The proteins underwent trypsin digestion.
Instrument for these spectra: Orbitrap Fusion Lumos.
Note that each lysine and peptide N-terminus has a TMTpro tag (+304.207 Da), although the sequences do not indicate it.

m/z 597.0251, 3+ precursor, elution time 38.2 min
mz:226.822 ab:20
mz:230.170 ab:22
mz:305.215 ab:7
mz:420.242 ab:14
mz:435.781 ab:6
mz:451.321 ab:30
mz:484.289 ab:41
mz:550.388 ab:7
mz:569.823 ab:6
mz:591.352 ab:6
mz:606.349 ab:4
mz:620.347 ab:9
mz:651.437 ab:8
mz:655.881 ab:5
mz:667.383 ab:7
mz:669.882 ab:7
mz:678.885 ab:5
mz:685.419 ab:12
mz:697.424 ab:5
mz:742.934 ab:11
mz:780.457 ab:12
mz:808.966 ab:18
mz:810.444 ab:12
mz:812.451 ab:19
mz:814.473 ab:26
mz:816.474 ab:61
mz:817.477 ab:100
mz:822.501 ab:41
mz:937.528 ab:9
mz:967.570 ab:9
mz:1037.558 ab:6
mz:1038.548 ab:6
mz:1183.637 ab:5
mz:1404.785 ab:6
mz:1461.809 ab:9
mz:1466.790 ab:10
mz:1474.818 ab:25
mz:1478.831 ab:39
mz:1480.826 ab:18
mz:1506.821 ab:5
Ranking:
1. DKN[Deamidated]GNTVK (0.99)
Molecular formula: C59[13C]21H136N14[15N]6O24
Calculated mass: 1788.0563 Da
Precursor mass error: -1.6 ppm
Matched intensity: 31%
Cleavages seen: 6 of 7
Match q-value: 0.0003
Protein: Putative secreted protein (Bd0993, Q6MP71)
Taxon: Bdellovibrio bacteriovorus
Observed mass: 1788.053 Da
Order not shown by the fragments: G4-N5
Peak assignments:
mz:226.822 ab:20 <?>
mz:230.170 ab:22 <?>
mz:305.215 ab:7 <intact tag>
mz:420.242 ab:14 <b1>
mz:435.781 ab:6 <?>
mz:451.321 ab:30 <y1>
mz:484.289 ab:41 <b3++>
mz:550.388 ab:7 <y2>
mz:569.823 ab:6 <b5++>
mz:591.352 ab:6 <prec-NH3+++>
mz:606.349 ab:4 <?>
mz:620.347 ab:9 <b6++>
mz:651.437 ab:8 <y3>
mz:655.881 ab:5 <?>
mz:667.383 ab:7 <?>
mz:669.882 ab:7 <b7++>
mz:678.885 ab:5 <?>
mz:685.419 ab:12 <y7++>
mz:697.424 ab:5 <?>
mz:742.934 ab:11 <?>
mz:780.457 ab:12 <?>
mz:808.966 ab:18 <?>
mz:810.444 ab:12 <?>
mz:812.451 ab:19 <?>
mz:814.473 ab:26 <?>
mz:816.474 ab:61 <?>
mz:817.477 ab:100 <?>
mz:822.501 ab:41 <y5>
mz:937.528 ab:9 <y6>
mz:967.570 ab:9 <b3>
mz:1037.558 ab:6 <?>
mz:1038.548 ab:6 <?>
mz:1183.637 ab:5 <?>
mz:1404.785 ab:6 <?>
mz:1461.809 ab:9 <?>
mz:1466.790 ab:10 <?>
mz:1474.818 ab:25 <?>
mz:1478.831 ab:39 <?>
mz:1480.826 ab:18 <?>
mz:1506.821 ab:5 <?>